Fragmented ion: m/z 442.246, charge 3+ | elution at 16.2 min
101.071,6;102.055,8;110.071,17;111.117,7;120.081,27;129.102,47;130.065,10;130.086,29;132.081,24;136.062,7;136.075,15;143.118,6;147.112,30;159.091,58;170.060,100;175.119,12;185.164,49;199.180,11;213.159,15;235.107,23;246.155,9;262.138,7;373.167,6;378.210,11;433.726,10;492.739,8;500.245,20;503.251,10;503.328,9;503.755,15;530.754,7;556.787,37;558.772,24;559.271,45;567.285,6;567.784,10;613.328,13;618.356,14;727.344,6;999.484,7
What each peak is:
147.112	y1 +K
503.328	y4 +ISR
618.356	y5 +D
378.210	y6^2+ +H
999.484	y8 +DE
500.245	y8^2+
556.787	y9^2+ +I
613.328	y10^2+ +L
213.159	b2 +VL
129.102	y1-H2O
130.086	y1-NH3
433.726	y7-H2O^2+
185.164	a2
102.055	imm E
110.071	imm H
Best match: VLIDEHDISRK (0.99)
Modified residues: none; Intensity explained: 41%; Cleavages seen: 7 of 10; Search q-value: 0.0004; Protein: Putative pre-16S rRNA nuclease (CCNA_02521, B8GZJ7); Position in protein: 121-131; Measured neutral mass: 1323.716 Da; Residues whose order the peaks leave open: D4-E5, I8-R10

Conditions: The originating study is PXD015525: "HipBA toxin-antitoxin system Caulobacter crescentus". The biological source of the sample is Caulobacter vibrioides NA1000. The study examines three hipBA toxin-antitoxin modules in Caulobacter crescentus and their role in antibiotic persistence and phosphorylation of aminoacyl-tRNA synthetases. These runs are an initial phosphoproteome of unstressed wild-type NA1000 in exponential growth, analysed as strong cation exchange fractions enriched for phosphopeptides. Cells lysed by pressure disruption, TCA/acetone protein precipitation, Lys-C/trypsin digestion, SCX fractionation, Fe-IMAC phosphopeptide enrichment; nano-LC C18 reversed phase, Q Exactive data-dependent MS/MS, positive mode. Experimental condition: strain: NA1000; material: cells; genotype: wild type; time: exponential phase; medium: PYE; extract: SCX fraction, IMAC phosphopeptide enrichment. Protease: trypsin. Instrument used: Q Exactive. Fragmentation used: HCD.